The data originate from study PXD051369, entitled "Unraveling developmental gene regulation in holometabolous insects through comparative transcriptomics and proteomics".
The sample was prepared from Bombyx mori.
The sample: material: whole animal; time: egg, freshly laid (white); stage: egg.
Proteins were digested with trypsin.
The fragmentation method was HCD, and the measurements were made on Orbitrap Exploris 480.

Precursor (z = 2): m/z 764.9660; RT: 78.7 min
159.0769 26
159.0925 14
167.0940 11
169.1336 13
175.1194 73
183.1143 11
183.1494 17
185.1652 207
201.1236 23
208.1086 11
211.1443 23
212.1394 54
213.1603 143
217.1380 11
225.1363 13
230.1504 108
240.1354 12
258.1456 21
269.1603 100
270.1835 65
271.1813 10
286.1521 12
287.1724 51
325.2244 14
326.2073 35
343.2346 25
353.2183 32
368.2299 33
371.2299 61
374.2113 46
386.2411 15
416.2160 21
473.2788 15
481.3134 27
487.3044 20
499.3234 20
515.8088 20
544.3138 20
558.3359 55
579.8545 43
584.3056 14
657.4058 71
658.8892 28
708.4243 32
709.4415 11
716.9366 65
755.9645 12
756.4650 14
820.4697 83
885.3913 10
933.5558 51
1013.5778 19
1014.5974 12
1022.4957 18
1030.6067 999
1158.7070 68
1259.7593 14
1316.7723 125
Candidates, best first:
1) IVGTKPLYVALAQR | confident
Bond coverage: 12 of 13
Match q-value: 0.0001
Measured neutral mass: 1527.917 Da
Order taken from the database: A12-Q13
Assigned peaks:
m/z 159.0769: int GT
m/z 175.1194: y1
m/z 183.1494: int PL-CO
m/z 185.1652: a2
m/z 211.1443: int PL
m/z 212.1394: int TK-H2O
m/z 213.1603: b2
m/z 230.1504: int TK
m/z 240.1354: int VGT-H2O
m/z 258.1456: int VGT
m/z 269.1603: int GTK-H2O
m/z 270.1835: b3
m/z 286.1521: y2-NH3
m/z 287.1724: int GTK
m/z 343.2346: a4
m/z 353.2183: b4-H2O
m/z 371.2299: b4
m/z 374.2113: y3
m/z 386.2411: int VGTK
m/z 473.2788: int PLYV
m/z 481.3134: b5-H2O
m/z 487.3044: y4
m/z 499.3234: b5
m/z 515.8088: y9++
m/z 544.3138: int PLYVA
m/z 558.3359: y5
m/z 579.8545: y10++
m/z 657.4058: y6
m/z 658.8892: y12++
m/z 708.4243: y13++
m/z 755.9645: parent-H2O++
m/z 756.4650: parent-H2O++ M+1
m/z 820.4697: y7
m/z 933.5558: y8
m/z 1013.5778: y9-NH3
m/z 1030.6067: y9
m/z 1158.7070: y10
m/z 1259.7593: y11
m/z 1316.7723: y12